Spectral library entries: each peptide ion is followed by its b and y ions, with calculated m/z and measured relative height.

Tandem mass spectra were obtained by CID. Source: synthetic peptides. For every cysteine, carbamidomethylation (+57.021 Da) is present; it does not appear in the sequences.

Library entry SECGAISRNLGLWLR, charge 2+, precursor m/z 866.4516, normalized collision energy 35
288.20 ... 20 (y_2),
474.28 ... 60 (y_3),
505.17 ... 30 (b_5),
514.31 ... 10 (y_8(2+)),
557.83 ... 10 (y_9(2+)),
573.27 ... 30 (b_11(2+)),
587.37 ... 30 (y_4),
614.37 ... 20 (y_10(2+)),
618.26 ... 10 (b_6),
644.39 ... 110 (y_5),
649.89 ... 20 (y_11(2+)),
678.40 ... 70 (y_12(2+)),
705.29 ... 10 (b_7),
722.85 ... 20 (b_13(2+)),
757.47 ... 80 (y_6),
758.41 ... 999 (y_13(2+)),
779.40 ... 40 (b_14(2+)),
822.94 ... 50 (y_14(2+)),
871.51 ... 90 (y_7),
975.43 ... 50 (b_9),
1088.52 ... 70 (b_10),
1114.65 ... 20 (y_9),
1145.54 ... 50 (b_11),
1258.62 ... 180 (b_12),
1444.70 ... 80 (b_13),
1557.78 ... 140 (b_14)

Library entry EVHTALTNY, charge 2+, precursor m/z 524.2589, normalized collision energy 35
182.08 ... 629 (y_1),
229.12 ... 30 (b_2),
234.12 ... 30 (b_4(2+)),
296.12 ... 789 (y_2),
326.18 ... 20 (b_6(2+)),
366.18 ... 100 (b_3),
376.70 ... 110 (b_7(2+)),
397.17 ... 729 (y_3),
410.20 ... 60 (y_7(2+)),
433.72 ... 470 (b_8(2+)),
459.74 ... 20 (y_8(2+)),
467.22 ... 70 (b_4),
510.26 ... 190 (y_4),
538.26 ... 130 (b_5),
581.29 ... 30 (y_5),
651.35 ... 899 (b_6),
682.34 ... 90 (y_6),
752.39 ... 859 (b_7),
819.40 ... 50 (y_7),
866.44 ... 999 (b_8),
918.47 ... 10 (y_8)

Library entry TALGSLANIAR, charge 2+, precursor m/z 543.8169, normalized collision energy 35
173.09 ... 130 (b_2),
175.12 ... 160 (y_1),
246.16 ... 140 (y_2),
272.66 ... 20 (y_5(2+)),
286.18 ... 150 (b_3),
329.21 ... 20 (y_6(2+)),
343.20 ... 70 (b_4),
359.24 ... 90 (y_3),
372.72 ... 40 (y_7(2+)),
401.23 ... 40 (y_8(2+)),
430.23 ... 130 (b_5),
457.77 ... 999 (y_9(2+)),
473.28 ... 310 (y_4),
493.29 ... 50 (y_10(2+)),
543.31 ... 10 (b_6),
614.35 ... 80 (b_7),
657.40 ... 270 (y_6),
728.39 ... 70 (b_8),
744.44 ... 220 (y_7),
801.46 ... 589 (y_8),
841.48 ... 110 (b_9),
912.51 ... 120 (b_10),
914.54 ... 210 (y_9)

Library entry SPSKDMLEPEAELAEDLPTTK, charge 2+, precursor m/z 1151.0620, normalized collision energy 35
400.22 ... 10 (b_4),
446.26 ... 90 (y_4),
515.25 ... 20 (b_5),
559.34 ... 130 (y_5),
646.29 ... 40 (b_6),
674.37 ... 40 (y_6),
759.37 ... 110 (b_7),
803.41 ... 40 (y_7),
871.89 ... 30 (b_16(2+)),
874.45 ... 70 (y_8),
888.41 ... 500 (b_8),
985.47 ... 10 (b_9),
987.54 ... 80 (y_9),
1015.50 ... 120 (y_18(2+)),
1059.02 ... 160 (y_19(2+)),
1078.01 ... 10 (b_20(2+)),
1107.55 ... 30 (y_20(2+)),
1114.51 ... 40 (b_10),
1116.58 ... 50 (y_10),
1185.55 ... 30 (b_11),
1187.62 ... 70 (y_11),
1314.59 ... 50 (b_12),
1316.66 ... 20 (y_12),
1413.71 ... 999 (y_13),
1427.67 ... 50 (b_13),
1498.71 ... 40 (b_14),
1542.75 ... 240 (y_14),
1627.75 ... 50 (b_15),
1655.84 ... 90 (y_15),
1742.78 ... 170 (b_16),
1786.88 ... 80 (y_16),
1855.86 ... 120 (b_17),
1901.90 ... 60 (y_17)

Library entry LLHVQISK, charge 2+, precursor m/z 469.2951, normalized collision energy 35
147.11 ... 30 (y_1),
227.18 ... 40 (b_2),
234.14 ... 40 (y_2),
347.23 ... 50 (y_3),
356.21 ... 999 (y_6(2+)),
364.23 ... 120 (b_3),
412.75 ... 120 (y_7(2+)),
463.30 ... 40 (b_4),
475.29 ... 20 (y_4),
574.36 ... 170 (y_5),
591.36 ... 40 (b_5),
704.45 ... 40 (b_6),
711.41 ... 220 (y_6),
791.48 ... 50 (b_7)